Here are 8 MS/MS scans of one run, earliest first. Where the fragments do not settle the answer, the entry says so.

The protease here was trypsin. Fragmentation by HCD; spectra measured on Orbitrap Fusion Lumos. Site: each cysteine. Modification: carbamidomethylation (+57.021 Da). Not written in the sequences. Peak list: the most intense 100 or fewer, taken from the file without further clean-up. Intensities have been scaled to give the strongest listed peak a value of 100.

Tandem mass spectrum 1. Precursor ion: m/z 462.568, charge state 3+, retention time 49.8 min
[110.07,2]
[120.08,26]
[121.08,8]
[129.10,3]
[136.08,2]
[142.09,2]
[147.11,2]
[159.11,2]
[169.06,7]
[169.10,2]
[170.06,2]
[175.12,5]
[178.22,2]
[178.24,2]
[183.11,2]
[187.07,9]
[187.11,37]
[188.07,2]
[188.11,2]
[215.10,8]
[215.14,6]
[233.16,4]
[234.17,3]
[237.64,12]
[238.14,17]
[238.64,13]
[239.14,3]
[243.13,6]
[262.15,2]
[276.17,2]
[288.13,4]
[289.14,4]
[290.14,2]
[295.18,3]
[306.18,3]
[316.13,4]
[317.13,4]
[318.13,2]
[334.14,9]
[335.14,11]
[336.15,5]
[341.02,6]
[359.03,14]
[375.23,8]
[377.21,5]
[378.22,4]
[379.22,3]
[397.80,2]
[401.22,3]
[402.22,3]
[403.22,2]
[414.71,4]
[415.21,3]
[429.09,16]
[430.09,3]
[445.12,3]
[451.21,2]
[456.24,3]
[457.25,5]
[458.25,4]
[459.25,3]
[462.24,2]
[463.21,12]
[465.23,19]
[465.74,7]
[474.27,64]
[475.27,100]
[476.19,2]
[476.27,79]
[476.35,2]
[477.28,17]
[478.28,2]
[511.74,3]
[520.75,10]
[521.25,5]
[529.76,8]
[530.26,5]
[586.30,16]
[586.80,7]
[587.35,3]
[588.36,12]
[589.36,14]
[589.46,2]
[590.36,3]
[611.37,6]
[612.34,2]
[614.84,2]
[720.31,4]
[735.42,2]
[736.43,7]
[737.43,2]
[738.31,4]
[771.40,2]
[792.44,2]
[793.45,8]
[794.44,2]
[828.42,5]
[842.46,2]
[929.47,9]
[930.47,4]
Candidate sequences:
1. DVLETGCHVLSR: 99%
Theoretical neutral mass: 1384.6769 Da; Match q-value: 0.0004; Specificity: one end was not made by the enzyme
Marked peaks: 110.07 = Imm-H | 175.12 = y(1) | 187.11 = a(2) | 188.11 = a(2) iso1 | 215.10 = b(2) | 262.15 = y(2) | 306.18 = y(5)^2 | 375.23 = y(3) | 414.71 = y(7)^2 | 415.21 = y(7)^2 iso1 | 465.23 = y(8)^2 | 465.74 = y(8)^2 iso1 | 520.75 = y(9)-18^2 | 521.25 = y(9)-18^2 iso1 | 529.76 = y(9)^2 | 530.26 = y(9)^2 iso1 | 586.30 = y(10)^2 | 586.80 = y(10)^2 iso1 | 611.37 = y(5) | 771.40 = y(6) | 828.42 = y(7) | 929.47 = y(8) | 930.47 = y(8) iso1

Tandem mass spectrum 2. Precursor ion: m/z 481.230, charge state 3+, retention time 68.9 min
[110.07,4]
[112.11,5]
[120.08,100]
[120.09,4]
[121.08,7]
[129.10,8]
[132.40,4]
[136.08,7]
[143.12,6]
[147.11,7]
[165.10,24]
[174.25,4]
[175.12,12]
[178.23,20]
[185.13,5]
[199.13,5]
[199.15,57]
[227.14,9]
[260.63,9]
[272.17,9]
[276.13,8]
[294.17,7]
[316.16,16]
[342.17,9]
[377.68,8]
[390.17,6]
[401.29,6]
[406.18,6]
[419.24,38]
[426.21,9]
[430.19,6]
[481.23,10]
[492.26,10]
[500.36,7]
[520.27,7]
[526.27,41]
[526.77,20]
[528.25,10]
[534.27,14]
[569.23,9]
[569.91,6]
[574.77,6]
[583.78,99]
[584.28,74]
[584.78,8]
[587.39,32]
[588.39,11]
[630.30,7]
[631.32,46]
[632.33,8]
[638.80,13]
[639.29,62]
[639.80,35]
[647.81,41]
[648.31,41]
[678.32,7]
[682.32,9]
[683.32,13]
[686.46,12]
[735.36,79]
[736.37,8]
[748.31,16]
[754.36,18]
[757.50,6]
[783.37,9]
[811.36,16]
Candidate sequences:
1. FQDGVLEPDFPR with a sodium ion in place of a proton (+21.982 Da) (unlocalised): 90%
Marked peaks: 120.08 = Imm-F | 121.08 = Imm-F iso1 | 175.12 = y(1) | 272.17 = y(2) | 276.13 = b(2) | 316.16 = y(5)^2 | 419.24 = y(3) | 481.23 = precursor^3 | 534.27 = y(4) | 569.23 = b(5) | 574.77 = y(10)-18^2 | 583.78 = y(10)^2 | 584.28 = y(10)^2 iso1 | 584.78 = y(10)^2 iso2 | 631.32 = y(5) | 632.33 = y(5) iso1 | 638.80 = y(11)-18^2 | 639.29 = y(11)-17^2 | 639.80 = y(11)-17^2 iso1 | 647.81 = y(11)^2 | 648.31 = y(11)^2 iso1 | 682.32 = b(6) | 783.37 = a(7) | 811.36 = b(7)

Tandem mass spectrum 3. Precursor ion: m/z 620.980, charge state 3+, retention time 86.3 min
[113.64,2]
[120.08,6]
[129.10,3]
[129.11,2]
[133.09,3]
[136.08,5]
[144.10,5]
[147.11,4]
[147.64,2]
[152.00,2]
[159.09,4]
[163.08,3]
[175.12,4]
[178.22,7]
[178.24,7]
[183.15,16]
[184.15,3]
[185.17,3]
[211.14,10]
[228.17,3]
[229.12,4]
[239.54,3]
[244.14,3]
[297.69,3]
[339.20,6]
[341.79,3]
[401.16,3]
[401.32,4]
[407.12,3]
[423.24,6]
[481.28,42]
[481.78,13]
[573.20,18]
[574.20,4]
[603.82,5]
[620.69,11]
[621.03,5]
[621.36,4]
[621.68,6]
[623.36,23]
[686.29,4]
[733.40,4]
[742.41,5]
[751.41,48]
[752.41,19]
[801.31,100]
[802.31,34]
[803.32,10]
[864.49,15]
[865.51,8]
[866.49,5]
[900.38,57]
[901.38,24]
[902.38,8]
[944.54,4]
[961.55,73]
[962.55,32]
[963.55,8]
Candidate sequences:
1. M[Oxidation]ENAE[Dehydrated]LDVPIQSIFTR: 45%
2. M[Oxidation]E[Dehydrated]NAELDVPIQSIFTR: 40%
3. none of these: 15%
Same sequence; the site is what is uncertain.
Marked peaks, taking the likeliest candidate: 120.08 = Imm-F | 175.12 = y(1) | 183.15 = internal PI-28 | 184.15 = internal PI-28 iso1 | 211.14 = internal PI | 229.12 = internal LD | 339.20 = internal PIQ | 423.24 = y(3) | 481.28 = y(8)^2 | 481.78 = y(8)^2 iso1 | 573.20 = b(5) | 574.20 = b(5) iso1 | 623.36 = y(5) | 686.29 = b(6) | 733.40 = y(6)-18 | 751.41 = y(6) | 752.41 = y(6) iso1 | 801.31 = b(7) | 802.31 = b(7) iso1 | 803.32 = b(7) iso2 | 864.49 = y(7) | 900.38 = b(8) | 901.38 = b(8) iso1 | 902.38 = b(8) iso2 | 961.55 = y(8) | 962.55 = y(8) iso1 | 963.55 = y(8) iso2

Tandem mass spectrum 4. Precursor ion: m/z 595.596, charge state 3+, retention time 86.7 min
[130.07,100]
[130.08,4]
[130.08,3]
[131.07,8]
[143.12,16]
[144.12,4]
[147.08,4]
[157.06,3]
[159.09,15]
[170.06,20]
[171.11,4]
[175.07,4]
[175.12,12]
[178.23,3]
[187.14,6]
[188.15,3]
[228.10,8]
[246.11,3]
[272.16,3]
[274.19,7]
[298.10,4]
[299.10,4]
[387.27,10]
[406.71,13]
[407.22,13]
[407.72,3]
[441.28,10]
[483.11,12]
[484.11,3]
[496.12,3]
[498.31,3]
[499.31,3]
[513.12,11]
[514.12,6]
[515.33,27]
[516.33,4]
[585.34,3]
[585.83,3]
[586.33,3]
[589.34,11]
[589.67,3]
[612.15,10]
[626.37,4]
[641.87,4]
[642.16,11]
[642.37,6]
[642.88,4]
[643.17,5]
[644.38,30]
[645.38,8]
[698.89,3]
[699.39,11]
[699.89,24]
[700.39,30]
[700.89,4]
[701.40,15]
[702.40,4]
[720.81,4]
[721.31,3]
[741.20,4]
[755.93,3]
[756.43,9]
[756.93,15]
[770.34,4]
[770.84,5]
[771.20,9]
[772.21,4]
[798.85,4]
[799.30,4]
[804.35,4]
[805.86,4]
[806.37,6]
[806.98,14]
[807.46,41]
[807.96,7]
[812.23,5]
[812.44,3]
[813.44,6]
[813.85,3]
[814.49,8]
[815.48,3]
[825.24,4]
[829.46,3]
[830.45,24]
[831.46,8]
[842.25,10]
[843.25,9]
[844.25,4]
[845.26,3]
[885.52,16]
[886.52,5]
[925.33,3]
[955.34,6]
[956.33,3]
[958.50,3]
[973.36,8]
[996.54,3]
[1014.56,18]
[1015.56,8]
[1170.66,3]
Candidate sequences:
1. SSAVDEEALWEQLVR with an iron(III) ion in place of three protons (+52.911 Da); the site is not settled: 90%
Marked peaks: 147.08 = a(2) | 157.06 = b(2)-18 | 159.09 = Imm-W | 175.07 = b(2) | 175.12 = y(1) | 228.10 = b(3)-18 | 246.11 = b(3) | 274.19 = y(2) | 387.27 = y(3) | 407.22 = y(6)-17^2 | 407.72 = y(6)-17^2 iso1 | 498.31 = y(4)-17 | 515.33 = y(4) | 516.33 = y(4) iso1 | 626.37 = y(5)-18 | 642.16 = b(6) | 643.17 = b(6) iso1 | 644.38 = y(5) | 645.38 = y(5) iso1 | 720.81 = y(11)^2 | 770.34 = y(12)^2 | 770.84 = y(12)^2 iso1 | 771.20 = b(7) | 772.21 = b(7) iso1 | 805.86 = y(13)^2 | 806.37 = y(13)^2 iso1 | 812.44 = y(6)-18 | 813.44 = y(6)-17 | 830.45 = y(6) | 831.46 = y(6) iso1 | 842.25 = b(8) | 843.25 = b(8) iso1 | 844.25 = b(8) iso2 | 845.26 = b(8) iso3 | 955.34 = b(9) | 1014.56 = y(8) | 1015.56 = y(8) iso1

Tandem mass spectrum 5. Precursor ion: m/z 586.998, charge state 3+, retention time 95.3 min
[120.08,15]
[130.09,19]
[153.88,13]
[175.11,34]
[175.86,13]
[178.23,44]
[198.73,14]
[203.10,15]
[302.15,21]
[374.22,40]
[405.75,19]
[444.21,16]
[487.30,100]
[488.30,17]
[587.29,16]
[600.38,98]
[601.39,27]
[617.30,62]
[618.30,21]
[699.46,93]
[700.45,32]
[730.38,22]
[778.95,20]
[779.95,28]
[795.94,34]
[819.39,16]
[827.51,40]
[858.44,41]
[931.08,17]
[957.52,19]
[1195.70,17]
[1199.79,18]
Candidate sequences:
1. TTPGFLSDIQVIIQAR: 90%
Theoretical neutral mass: 1757.9676 Da; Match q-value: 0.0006; Specificity: one end was not made by the enzyme
Marked peaks: 120.08 = Imm-F | 175.11 = a(2) | 203.10 = b(2) | 302.15 = internal PGF | 374.22 = y(3) | 405.75 = y(7)-17^2 | 444.21 = internal SDIQ | 487.30 = y(4) | 488.30 = y(4) iso1 | 600.38 = y(5) | 601.39 = y(5) iso1 | 617.30 = internal PGFLSD | 618.30 = internal PGFLSD iso1 | 699.46 = y(6) | 700.45 = y(6) iso1 | 778.95 = y(14)^2 | 819.39 = b(8) | 827.51 = y(7)

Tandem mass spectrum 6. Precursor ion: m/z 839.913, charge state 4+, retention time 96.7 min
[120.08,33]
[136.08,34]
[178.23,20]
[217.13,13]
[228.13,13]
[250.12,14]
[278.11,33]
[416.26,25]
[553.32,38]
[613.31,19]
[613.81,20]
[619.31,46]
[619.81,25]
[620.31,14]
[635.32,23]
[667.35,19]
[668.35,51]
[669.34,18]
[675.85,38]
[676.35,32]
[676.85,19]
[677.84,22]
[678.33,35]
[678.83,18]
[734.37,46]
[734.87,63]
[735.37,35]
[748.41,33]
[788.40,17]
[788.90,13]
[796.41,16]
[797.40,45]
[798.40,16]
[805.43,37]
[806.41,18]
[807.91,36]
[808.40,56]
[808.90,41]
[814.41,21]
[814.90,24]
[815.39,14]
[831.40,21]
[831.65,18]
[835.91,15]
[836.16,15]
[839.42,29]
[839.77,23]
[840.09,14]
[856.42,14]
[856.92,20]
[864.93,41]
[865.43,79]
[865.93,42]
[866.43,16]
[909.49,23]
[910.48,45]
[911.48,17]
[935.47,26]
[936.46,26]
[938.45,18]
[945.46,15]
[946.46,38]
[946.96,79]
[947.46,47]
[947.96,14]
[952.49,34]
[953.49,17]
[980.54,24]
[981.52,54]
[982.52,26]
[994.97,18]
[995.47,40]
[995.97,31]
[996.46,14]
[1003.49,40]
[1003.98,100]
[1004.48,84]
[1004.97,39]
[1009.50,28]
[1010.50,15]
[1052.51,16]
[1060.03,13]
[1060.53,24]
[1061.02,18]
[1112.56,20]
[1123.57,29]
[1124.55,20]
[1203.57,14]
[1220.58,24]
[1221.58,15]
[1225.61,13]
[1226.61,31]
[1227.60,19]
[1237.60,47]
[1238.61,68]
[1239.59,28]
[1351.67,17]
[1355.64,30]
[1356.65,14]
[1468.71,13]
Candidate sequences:
1. FPLYNLGFGNNLNYNFLENMALEN[Deamidated]HGLAR: 85%
2. PFLYNLGFGNNLNYNFLENMALEN[Deamidated]HGLAR: 10%
Two adjacent residues could be the other way round.
Theoretical neutral mass: 3355.6084 Da; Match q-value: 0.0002
Marked peaks, taking the likeliest candidate: 120.08 = Imm-F | 136.08 = Imm-Y | 217.13 = a(2) | 228.13 = internal NL | 250.12 = internal YN-28 | 278.11 = internal YN | 416.26 = y(4) | 553.32 = y(5) | 613.81 = y(11)^2 | 635.32 = b(5) | 668.35 = y(6) | 678.33 = y(12)^2 | 678.83 = y(12)^2 iso1 | 734.87 = y(13)^2 | 735.37 = y(13)^2 iso1 | 748.41 = b(6) | 788.40 = b(7)-17 | 797.40 = y(7) | 798.40 = y(7) iso1 | 805.43 = b(7) | 808.40 = y(14)^2 | 808.90 = y(14)^2 iso1 | 856.42 = y(15)-18^2 | 856.92 = y(15)-17^2 | 865.43 = y(15)^2 | 865.93 = y(15)^2 iso1 | 866.43 = y(15)^2 iso2 | 910.48 = y(8) | 911.48 = y(8) iso1 | 935.47 = b(8)-17 | 936.46 = b(8)-17 iso1 | 938.45 = y(16)-17^2 | 946.96 = y(16)^2 | 947.46 = y(16)^2 iso1 | 947.96 = y(16)^2 iso2 | 952.49 = b(8) | 953.49 = b(8) iso1 | 981.52 = y(9) | 982.52 = y(9) iso1 | 994.97 = y(17)-18^2 | 995.47 = y(17)-17^2 | 995.97 = y(17)-17^2 iso1 | 1003.98 = y(17)^2 | 1004.48 = y(17)^2 iso1 | 1004.97 = y(17)^2 iso2 | 1060.53 = y(18)^2 | 1061.02 = y(18)^2 iso1 | 1112.56 = y(10) | 1123.57 = b(10) | 1220.58 = b(11)-17 | 1221.58 = b(11)-17 iso1 | 1226.61 = y(11) | 1237.60 = b(11) | 1238.61 = b(11) iso1 | 1355.64 = y(12) | 1356.65 = y(12) iso1 | 1468.71 = y(13)

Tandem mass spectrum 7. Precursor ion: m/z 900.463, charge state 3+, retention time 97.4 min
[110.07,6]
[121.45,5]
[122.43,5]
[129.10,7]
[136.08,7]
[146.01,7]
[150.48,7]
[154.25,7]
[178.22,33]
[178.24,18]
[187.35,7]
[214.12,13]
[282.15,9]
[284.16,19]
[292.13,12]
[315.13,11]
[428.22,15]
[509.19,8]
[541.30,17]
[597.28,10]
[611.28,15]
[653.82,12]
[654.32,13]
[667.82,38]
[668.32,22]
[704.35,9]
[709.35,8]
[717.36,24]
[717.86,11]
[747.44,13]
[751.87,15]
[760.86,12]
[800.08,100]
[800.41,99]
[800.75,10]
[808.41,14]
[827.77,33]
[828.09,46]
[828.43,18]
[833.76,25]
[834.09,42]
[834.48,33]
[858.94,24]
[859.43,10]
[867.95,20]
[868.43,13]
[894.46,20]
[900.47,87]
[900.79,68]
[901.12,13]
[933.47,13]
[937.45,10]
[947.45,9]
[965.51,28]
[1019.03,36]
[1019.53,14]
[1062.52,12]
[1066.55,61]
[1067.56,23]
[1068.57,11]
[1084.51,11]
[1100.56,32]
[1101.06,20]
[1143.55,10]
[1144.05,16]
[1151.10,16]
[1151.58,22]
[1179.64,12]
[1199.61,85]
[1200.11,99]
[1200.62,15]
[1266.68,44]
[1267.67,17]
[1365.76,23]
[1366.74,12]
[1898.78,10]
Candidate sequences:
1. LSTPTYGDLNHLVSLTMSGITTSLR with a sodium ion in place of a proton (+21.982 Da); the site is not settled: 90%
Marked peaks: 110.07 = Imm-H | 136.08 = Imm-Y | 284.16 = b(3)-18 | 611.28 = b(11)^2 | 667.82 = b(12)^2 | 668.32 = b(12)^2 iso1 | 717.36 = b(13)^2 | 717.86 = b(13)^2 iso1 | 747.44 = y(7) | 751.87 = b(14)-18^2 | 760.86 = b(14)^2 | 800.08 = y(22)^3 | 800.41 = y(22)^3 iso1 | 800.75 = y(22)^3 iso2 | 808.41 = b(15)-18^2 | 833.76 = y(23)^3 | 834.09 = y(23)^3 iso1 | 834.48 = y(8) | 858.94 = b(16)-18^2 | 859.43 = b(16)-18^2 iso1 | 867.95 = b(16)^2 | 894.46 = precursor-18^3 | 900.47 = precursor^3 | 933.47 = b(17)^2 | 965.51 = y(9) | 1019.03 = y(19)^2 | 1019.53 = y(19)^2 iso1 | 1066.55 = y(10) | 1067.56 = y(10) iso1 | 1068.57 = y(10) iso2 | 1084.51 = b(10) | 1100.56 = y(20)^2 | 1101.06 = y(20)^2 iso1 | 1151.10 = y(21)^2 | 1179.64 = y(11) | 1199.61 = y(22)^2 | 1200.11 = y(22)^2 iso1 | 1200.62 = y(22)^2 iso2 | 1266.68 = y(12) | 1267.67 = y(12) iso1 | 1365.76 = y(13)

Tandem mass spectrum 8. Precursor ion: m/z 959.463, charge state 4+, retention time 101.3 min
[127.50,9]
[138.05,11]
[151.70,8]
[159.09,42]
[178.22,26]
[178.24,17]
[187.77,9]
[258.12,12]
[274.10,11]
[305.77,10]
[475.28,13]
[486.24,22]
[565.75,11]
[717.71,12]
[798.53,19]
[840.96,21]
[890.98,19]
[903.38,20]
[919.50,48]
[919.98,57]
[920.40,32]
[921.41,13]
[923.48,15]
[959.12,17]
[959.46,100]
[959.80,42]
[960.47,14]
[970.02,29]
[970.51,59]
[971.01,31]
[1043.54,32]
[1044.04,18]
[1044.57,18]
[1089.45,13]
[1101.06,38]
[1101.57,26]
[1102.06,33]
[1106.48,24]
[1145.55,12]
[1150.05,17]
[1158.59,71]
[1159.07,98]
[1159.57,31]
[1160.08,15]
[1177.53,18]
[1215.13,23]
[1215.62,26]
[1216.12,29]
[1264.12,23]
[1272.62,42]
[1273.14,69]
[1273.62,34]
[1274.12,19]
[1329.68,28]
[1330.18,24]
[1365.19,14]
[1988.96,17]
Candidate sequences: none found